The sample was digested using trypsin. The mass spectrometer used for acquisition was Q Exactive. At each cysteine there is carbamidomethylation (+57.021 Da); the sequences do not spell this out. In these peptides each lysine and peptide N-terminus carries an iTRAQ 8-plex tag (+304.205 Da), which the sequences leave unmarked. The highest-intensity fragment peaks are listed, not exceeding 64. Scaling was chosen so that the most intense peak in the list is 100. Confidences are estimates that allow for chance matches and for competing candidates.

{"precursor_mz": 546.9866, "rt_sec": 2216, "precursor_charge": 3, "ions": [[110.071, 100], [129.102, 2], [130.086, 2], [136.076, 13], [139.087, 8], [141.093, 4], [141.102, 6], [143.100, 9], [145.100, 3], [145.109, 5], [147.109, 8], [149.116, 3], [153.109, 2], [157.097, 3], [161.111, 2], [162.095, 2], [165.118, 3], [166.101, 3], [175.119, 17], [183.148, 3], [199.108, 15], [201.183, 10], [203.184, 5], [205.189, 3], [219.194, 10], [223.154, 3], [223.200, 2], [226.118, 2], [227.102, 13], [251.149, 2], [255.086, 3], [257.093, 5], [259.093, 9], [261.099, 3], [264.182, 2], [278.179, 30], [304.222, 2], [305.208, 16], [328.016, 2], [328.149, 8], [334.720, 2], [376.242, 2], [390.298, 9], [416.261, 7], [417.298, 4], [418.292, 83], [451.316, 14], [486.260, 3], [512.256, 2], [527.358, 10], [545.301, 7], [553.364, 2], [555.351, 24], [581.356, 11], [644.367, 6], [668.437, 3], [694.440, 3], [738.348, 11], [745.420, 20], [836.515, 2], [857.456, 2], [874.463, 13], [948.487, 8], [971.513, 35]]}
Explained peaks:
y1: 175.12
y3: 416.26
y4: 545.30
y5: 644.37
y6: 745.42
y7: 874.46
y8: 971.51
y8²⁺: 486.26
b1: 418.29
b2: 555.35
b2²⁺: 278.18
b3: 668.44
b3²⁺: 334.72
a1: 390.30
a2: 527.36
int(PE-CO): 199.11
int(HL-CO): 223.15
int(PE): 227.10
int(HL): 251.15
int(PET): 328.15
immonium H: 110.07
Peptide: IHLPETVEQLR (confidence 99%)
Residues whose order the peaks leave open: Q9-L10